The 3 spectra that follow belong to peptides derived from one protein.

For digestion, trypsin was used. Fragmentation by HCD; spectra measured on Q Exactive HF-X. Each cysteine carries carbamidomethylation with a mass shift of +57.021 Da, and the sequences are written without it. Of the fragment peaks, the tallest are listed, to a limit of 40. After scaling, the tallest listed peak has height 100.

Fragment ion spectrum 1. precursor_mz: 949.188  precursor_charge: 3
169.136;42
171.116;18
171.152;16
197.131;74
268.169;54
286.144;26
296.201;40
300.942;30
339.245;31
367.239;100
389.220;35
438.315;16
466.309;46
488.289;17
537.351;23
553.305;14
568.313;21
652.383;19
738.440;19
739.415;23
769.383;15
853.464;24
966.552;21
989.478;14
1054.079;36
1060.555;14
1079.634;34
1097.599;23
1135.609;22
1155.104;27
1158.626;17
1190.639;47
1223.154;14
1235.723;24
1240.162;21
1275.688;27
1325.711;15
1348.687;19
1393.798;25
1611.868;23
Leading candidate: VPVAVADSPLDAVAM(+15.99)GTGVLLDHLVNQK
Probability correct: 98%
Fragment annotation:
a(2)	169.136
internal-VA	171.116
b(2)	197.131
internal-PVA	268.169
internal-VAD	286.144
b(3)	296.201
a(4)	339.245
b(4)	367.239
y(3)	389.220
a(5)	438.315
b(5)	466.309
y(4)	488.289
b(6)	537.351
internal-PVAVAD	553.305
y(6)	738.440
b(8)	739.415
y(7)	853.464
y(8)	966.552
y(20)^2	1054.079
y(9)	1079.634
y(21)^2	1097.599
b(12)	1135.609
y(22)^2	1155.104
y(23)-64^2	1158.626
y(23)^2	1190.639
y(11)	1235.723
y(24)^2	1240.162
y(25)^2	1275.688
y(13)	1393.798
y(15)	1611.868

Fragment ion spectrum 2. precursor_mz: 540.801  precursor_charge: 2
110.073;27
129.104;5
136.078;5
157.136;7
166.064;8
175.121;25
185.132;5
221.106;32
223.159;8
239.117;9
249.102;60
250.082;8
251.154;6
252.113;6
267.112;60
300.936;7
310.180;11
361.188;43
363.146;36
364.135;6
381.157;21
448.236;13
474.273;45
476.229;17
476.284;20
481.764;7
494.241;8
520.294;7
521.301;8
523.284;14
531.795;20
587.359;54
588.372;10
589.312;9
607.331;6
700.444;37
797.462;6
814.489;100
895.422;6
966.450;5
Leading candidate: EHNLLIGER
Probability correct: 99%
Fragment annotation:
imm. H	110.073
y(1)	175.121
a(2)	239.117
b(2)-18	249.102
internal-HN	252.113
b(2)	267.112
y(3)	361.188
b(3)-18	363.146
b(3)	381.157
y(4)	474.273
b(4)-18	476.229
y(8)^2	476.284
b(4)	494.241
precursor-18^2	531.795
y(5)	587.359
b(5)-18	589.312
b(5)	607.331
y(6)	700.444
y(7)-17	797.462
y(7)	814.489

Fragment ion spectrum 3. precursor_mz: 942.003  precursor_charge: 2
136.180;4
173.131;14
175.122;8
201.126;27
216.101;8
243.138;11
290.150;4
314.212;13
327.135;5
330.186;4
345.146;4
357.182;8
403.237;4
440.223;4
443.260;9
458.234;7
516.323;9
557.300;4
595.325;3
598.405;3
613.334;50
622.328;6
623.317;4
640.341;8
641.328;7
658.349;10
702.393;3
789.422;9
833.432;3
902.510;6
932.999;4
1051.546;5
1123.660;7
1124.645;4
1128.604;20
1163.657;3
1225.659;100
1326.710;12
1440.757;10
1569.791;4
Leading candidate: TVLENTPPELSADIIDR
Probability correct: 99%
Fragment annotation:
a(2)	173.131
y(1)	175.122
b(2)	201.126
internal-NT	216.101
internal-LE	243.138
y(2)	290.150
b(3)	314.212
internal-ENT-18	327.135
internal-ENT	345.146
internal-LEN	357.182
y(3)	403.237
b(4)	443.260
internal-LENT	458.234
y(4)	516.323
b(5)	557.300
y(11)^2	613.334
b(6)-18	640.341
b(6)-17	641.328
b(6)	658.349
y(6)	702.393
y(7)	789.422
y(15)-17^2	833.432
y(8)	902.510
precursor-18^2	932.999
y(10)	1128.604
y(11)	1225.659
y(12)	1326.710
y(13)	1440.757
y(14)	1569.791

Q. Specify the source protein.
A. Cell shape-determining protein MreB (mbl, A0A1D2JY36, Brochothrix thermosphacta).

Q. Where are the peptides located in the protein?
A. EHNLLIGER (192-200), TVLENTPPELSADIIDR (260-276), VPVAVADSPLDAVAMGTGVLLDHLVNQK (300-327).

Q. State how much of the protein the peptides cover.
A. Residues covered: 54; residues in the protein: 327; coverage: 17%.